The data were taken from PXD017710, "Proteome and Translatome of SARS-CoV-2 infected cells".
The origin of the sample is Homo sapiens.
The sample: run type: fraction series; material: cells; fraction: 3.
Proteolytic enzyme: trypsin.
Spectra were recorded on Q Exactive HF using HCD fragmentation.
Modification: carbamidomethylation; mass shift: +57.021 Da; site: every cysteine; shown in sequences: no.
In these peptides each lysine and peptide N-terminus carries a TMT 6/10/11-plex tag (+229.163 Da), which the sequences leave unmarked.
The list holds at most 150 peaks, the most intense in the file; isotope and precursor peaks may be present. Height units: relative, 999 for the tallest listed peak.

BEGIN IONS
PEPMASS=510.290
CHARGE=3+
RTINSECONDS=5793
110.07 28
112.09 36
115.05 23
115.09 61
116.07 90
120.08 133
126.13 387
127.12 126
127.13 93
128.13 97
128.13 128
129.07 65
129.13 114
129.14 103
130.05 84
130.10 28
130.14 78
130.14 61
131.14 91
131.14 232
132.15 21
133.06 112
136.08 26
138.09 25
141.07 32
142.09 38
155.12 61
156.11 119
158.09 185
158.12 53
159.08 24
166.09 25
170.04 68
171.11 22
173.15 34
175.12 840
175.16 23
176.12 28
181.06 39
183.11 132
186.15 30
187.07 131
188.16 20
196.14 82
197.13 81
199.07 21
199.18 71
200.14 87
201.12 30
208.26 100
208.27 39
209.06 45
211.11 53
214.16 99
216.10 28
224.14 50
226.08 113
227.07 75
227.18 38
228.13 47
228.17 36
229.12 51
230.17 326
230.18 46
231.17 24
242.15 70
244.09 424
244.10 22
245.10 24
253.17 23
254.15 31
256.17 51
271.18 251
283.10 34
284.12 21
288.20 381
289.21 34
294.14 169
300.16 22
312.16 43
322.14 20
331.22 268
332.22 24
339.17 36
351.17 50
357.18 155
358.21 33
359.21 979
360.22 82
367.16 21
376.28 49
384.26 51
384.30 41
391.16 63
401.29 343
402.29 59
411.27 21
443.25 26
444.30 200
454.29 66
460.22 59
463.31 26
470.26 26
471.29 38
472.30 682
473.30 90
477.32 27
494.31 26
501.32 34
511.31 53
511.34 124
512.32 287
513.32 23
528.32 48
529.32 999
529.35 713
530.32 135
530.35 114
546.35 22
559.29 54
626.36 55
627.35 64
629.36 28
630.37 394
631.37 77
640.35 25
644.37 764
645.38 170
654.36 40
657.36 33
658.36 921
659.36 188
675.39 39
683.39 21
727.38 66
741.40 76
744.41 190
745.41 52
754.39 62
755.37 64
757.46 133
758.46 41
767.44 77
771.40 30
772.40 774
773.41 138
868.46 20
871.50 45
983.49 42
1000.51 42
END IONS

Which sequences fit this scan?
- ELGENLDQILR: confident

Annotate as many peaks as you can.
175.12 y1 | 288.20 y2 | 401.29 y3 | 529.35 y4 | 644.37 y5 | 757.46 y6 | 871.50 y7 | 359.21 b1 | 472.30 b2 | 529.32 b3 | 658.36 b4 | 772.40 b5 | 1000.51 b7 | 158.09 y1-NH3 | 271.18 y2-NH3 | 384.26 y3-NH3 | 511.34 y4-H2O | 512.32 y4-NH3 | 626.36 y5-H2O | 627.35 y5-NH3 | 454.29 b2-H2O | 640.35 b4-H2O | 754.39 b5-H2O | 755.37 b5-NH3 | 868.46 b6-NH3 | 983.49 b7-NH3 | 331.22 a1 | 444.30 a2 | 501.32 a3 | 630.37 a4 | 744.41 a5 | 159.08 int. GE-CO | 171.11 int. LG | 187.07 int. GE | 199.18 int. IL-CO | 200.14 int. NL-CO | 201.12 int. LD-CO | 214.16 int. QI-CO | 216.10 int. EN-CO | 226.08 int. EN-H2O | 227.18 int. IL | 228.13 int. NL | 229.12 int. LD | 242.15 int. QI | 244.09 int. EN | 300.16 int. LGE | 339.17 int. ENL-H2O | 357.18 int. ENL | 470.26 int. LDQI | 112.09 imm R-NH3 | 230.17 intact tag | 126.13 reporter ion | 127.12 reporter ion | 127.13 reporter ion | 128.13 reporter ion | 128.13 reporter ion | 129.13 reporter ion | 129.14 reporter ion | 130.14 reporter ion | 130.14 reporter ion | 131.14 reporter ion | 131.14 reporter ion | 132.15 reporter ion isotope | 176.12 y1 isotope | 231.17 intact tag isotope | 245.10 int. EN isotope | 289.21 y2 isotope | 332.22 a1 isotope | 360.22 b1 isotope | 402.29 y3 isotope | 473.30 b2 isotope | 513.32 y4-NH3 isotope | 530.32 b3 isotope | 530.35 y4 isotope | 631.37 a4 isotope | 645.38 y5 isotope | 659.36 b4 isotope | 745.41 a5 isotope | 758.46 y6 isotope | 773.41 b5 isotope

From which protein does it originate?
Importin-9 (IPO9, Q96P70), residues 777 to 787.